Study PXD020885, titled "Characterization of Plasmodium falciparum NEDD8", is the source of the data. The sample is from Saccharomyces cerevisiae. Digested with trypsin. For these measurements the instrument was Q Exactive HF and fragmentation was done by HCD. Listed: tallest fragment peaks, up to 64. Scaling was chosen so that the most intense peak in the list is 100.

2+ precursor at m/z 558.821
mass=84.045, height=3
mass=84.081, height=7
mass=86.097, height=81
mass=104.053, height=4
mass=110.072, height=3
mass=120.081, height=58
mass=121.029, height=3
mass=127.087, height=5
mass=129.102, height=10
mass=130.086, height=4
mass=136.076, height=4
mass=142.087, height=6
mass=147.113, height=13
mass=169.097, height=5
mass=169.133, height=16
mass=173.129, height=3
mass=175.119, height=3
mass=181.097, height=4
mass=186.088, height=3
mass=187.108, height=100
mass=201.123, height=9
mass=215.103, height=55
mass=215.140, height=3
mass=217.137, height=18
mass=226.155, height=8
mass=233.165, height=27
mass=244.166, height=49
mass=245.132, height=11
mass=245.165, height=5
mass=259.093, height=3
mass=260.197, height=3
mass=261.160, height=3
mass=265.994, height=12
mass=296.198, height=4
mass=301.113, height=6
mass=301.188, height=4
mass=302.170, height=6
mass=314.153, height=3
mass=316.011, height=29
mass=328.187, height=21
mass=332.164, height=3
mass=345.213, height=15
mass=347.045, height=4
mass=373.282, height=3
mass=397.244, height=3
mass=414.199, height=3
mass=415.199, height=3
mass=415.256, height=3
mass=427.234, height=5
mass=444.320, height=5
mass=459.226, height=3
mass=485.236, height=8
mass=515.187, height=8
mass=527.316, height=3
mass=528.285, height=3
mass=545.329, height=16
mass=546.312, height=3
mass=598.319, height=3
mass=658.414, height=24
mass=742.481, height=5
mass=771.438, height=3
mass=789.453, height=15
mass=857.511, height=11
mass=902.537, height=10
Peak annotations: y1+ +K = 147.113 | y2+ +P = 244.166 | y3+ +T = 345.213 | y5+ +SL = 545.329 | y6+ +I = 658.414 | y7+ +M = 789.453 | y8+ +L = 902.537 | b2+ +DV = 215.103 | b3+ +L = 328.187 | b4+ +M = 459.226 | y1-H2O+ = 129.102 | y1-NH3+ = 130.086 | y2-H2O+ = 226.155 | y5-H2O+ = 527.316 | y7-H2O+ = 771.438 | a2+ = 187.108 | internal IS-CO = 173.129 | internal IS = 201.123 | internal LT = 215.140 | internal LM-CO = 217.137 | internal LM = 245.132 | internal SLT = 302.170 | internal MIS-H2O = 314.153 | internal MIS = 332.164 | internal ISLT = 415.256 | K-NH3 immonium = 84.081 | L/I immonium = 86.097 | M immonium = 104.053
Possible sequences:
1) DVLMISLTPK: 99%
Monoisotopic mass: 1115.6260 Da
Bonds covered: 7 of 9
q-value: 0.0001
Neutral mass: 1115.627 Da